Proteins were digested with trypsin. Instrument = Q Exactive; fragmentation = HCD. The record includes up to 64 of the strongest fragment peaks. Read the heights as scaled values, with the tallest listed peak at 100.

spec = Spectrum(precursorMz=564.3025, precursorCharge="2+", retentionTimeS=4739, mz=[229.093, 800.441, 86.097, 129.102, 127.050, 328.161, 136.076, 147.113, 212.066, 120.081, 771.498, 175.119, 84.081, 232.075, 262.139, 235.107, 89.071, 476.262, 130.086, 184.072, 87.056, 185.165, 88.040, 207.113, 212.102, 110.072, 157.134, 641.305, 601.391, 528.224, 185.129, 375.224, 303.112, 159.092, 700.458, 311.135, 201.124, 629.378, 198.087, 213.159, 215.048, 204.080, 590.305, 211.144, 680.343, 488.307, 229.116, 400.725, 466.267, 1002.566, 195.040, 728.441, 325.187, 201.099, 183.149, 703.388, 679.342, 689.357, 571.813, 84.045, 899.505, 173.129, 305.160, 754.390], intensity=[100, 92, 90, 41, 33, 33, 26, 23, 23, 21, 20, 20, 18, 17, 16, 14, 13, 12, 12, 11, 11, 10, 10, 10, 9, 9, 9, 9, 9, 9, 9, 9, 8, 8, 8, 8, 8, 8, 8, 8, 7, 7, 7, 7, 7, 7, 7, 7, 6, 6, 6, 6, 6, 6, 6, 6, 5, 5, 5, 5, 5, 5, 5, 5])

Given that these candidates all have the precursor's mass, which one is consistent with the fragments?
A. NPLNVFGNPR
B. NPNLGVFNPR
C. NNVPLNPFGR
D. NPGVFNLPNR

Option C, NNVPLNPFGR.

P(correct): 99%
Matched peaks:
* 86.097 = Imm-L/I
* 87.056 = a1
* 120.081 = Imm-F
* 175.119 = y1
* 183.149 = internal PL-CO
* 201.099 = a2
* 211.144 = internal PL
* 212.066 = b2-NH3
* 212.102 = internal NP
* 229.093 = b2
* 311.135 = b3-NH3
* 325.187 = internal PLN
* 328.161 = b3
* 400.725 = y7^2+
* 476.262 = y4
* 590.305 = y5
* 703.388 = y6
* 800.441 = y7
* 899.505 = y8